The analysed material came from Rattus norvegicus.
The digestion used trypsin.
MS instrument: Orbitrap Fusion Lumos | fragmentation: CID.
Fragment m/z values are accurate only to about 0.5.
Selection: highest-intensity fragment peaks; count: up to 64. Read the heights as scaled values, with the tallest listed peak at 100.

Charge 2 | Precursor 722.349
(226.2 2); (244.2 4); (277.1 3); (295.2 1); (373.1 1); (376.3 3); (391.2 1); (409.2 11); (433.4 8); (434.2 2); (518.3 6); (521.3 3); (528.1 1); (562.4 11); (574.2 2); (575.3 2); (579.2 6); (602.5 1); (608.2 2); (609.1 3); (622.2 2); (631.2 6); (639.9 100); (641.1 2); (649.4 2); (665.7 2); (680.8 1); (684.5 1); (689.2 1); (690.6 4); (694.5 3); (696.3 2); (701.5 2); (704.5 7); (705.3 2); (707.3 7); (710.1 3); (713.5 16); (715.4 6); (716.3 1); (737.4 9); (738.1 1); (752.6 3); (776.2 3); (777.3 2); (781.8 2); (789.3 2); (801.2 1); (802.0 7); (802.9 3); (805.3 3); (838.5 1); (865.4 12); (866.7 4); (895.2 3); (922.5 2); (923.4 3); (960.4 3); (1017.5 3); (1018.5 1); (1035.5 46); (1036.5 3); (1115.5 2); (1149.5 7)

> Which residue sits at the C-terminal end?
Phenylalanine, symbol F.

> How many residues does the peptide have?
11 residues.

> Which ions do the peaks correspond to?
1035.5 b8, 713.5 p-H2O++, 865.4 b6, 409.2 y3, 562.4 y5-NH3, 737.4 b5, 707.3 y6, 1149.5 b9, 579.2 y5, 521.3 b3, 1017.5 b8-H2O, 1036.5 b8 M+1, 923.4 y8, 277.1 y2-H2O, 608.2 b4, 922.5 b7

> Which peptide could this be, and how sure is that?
{"(tmt)-GSFSEQGINEF": "99%"}